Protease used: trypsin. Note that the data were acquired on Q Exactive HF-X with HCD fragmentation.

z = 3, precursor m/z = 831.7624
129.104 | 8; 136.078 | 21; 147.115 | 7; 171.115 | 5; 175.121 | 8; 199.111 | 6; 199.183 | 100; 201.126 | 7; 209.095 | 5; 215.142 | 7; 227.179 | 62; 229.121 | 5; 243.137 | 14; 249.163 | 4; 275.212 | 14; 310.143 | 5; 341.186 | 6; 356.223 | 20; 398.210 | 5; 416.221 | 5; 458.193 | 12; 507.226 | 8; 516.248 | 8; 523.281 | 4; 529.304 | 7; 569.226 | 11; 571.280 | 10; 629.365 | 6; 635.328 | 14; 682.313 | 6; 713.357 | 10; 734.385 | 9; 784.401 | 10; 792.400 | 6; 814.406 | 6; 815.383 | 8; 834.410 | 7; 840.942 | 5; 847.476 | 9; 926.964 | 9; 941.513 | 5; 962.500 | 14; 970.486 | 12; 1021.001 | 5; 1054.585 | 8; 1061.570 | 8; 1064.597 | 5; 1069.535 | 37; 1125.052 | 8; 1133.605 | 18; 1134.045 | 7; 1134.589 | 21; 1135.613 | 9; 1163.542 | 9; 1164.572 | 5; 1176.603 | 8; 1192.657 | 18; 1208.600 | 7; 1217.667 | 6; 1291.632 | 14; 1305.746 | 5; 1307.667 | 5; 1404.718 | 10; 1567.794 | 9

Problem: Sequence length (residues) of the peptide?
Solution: 22 residues.

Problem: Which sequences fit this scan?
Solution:
  LIEPTSGDIYLDDVDLVNMDKK 0.99

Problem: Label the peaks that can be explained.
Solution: 147.115 is y1; 275.212 is y2; 635.328 is y5; 734.385 is y6; 847.476 is y7; 962.500 is y8; 1061.570 is y9; 1176.603 is y10; 1291.632 is y11; 1404.718 is y12; 1567.794 is y13; 784.401 is y13^2; 840.942 is y14^2; 926.964 is y16^2; 970.486 is y17^2; 1021.001 is y18^2; 1069.535 is y19^2; 713.357 is y19^3; 1134.045 is y20^2; 227.179 is b2; 356.223 is b3; 129.104 is y1-H2O; 1125.052 is y20-H2O^2; 199.183 is a2; 171.115 is int PT-CO; 199.111 is int PT; 201.126 is int DI-CO; 215.142 is int IE-CO; 229.121 is int DI; 243.137 is int IE; 458.193 is int PTSGD; 571.280 is int PTSGDI; 136.078 is Y immonium
Another precursor seems to contribute: SASLLGADVTLISTTSK, 2+, precursor 832.48. Ions: 523.281 is y5; 529.304 is b6; 1064.597 is y10; 1192.657 is y12; 1305.746 is y13